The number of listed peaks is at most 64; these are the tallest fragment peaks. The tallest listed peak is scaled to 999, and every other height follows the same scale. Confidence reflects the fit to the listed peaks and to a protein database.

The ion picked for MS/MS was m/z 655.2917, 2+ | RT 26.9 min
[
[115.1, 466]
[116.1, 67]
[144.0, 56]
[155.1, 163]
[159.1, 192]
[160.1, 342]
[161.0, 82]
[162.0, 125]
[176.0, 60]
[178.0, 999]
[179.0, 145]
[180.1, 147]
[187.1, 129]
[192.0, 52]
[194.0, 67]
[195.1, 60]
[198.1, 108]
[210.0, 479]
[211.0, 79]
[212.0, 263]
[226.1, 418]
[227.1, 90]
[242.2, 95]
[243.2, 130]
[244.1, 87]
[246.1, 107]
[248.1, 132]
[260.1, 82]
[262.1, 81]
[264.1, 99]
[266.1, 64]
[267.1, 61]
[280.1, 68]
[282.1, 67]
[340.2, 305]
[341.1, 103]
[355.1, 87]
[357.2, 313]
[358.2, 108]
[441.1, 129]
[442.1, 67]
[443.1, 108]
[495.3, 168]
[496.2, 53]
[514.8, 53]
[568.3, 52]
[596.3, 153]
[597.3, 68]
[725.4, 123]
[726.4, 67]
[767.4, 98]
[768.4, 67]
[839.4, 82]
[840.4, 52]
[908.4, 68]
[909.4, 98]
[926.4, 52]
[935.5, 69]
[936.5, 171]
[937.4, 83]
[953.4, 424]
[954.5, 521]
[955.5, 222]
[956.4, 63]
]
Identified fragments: 260.1 (y(2)), 357.2 (y(3)), 187.1 (b(2)), 244.1 (b(3)), 596.3 (b(6)), 725.4 (b(7)), 839.4 (b(9)), 953.4 (b(10)), 242.2 (y(2)-H2O), 243.2 (y(2)-NH3), 340.2 (y(3)-NH3), 226.1 (b(3)-H2O), 441.1 (b(5)-H2O), 935.5 (b(10)-H2O), 936.5 (b(10)-NH3), 159.1 (a(2)), 358.2 (y(3) isotope), 597.3 (b(6) isotope), 726.4 (b(7) isotope), 840.4 (b(9) isotope), 937.4 (b(10)-NH3 isotope)
Best match: DAGSQHEGGNPQL (prob. 0.99)
PTMs: none
Precursor mass error: -0.5 ppm
Cleavages seen: 7 of 12
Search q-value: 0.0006
Termini: one end was not made by the enzyme
Residues the ladder does not order: D1-A2, S4-H6, Q12-L13

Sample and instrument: The digesting enzyme was trypsin. Frag. method: HCD. Fragment m/z values are accurate only to about 0.5.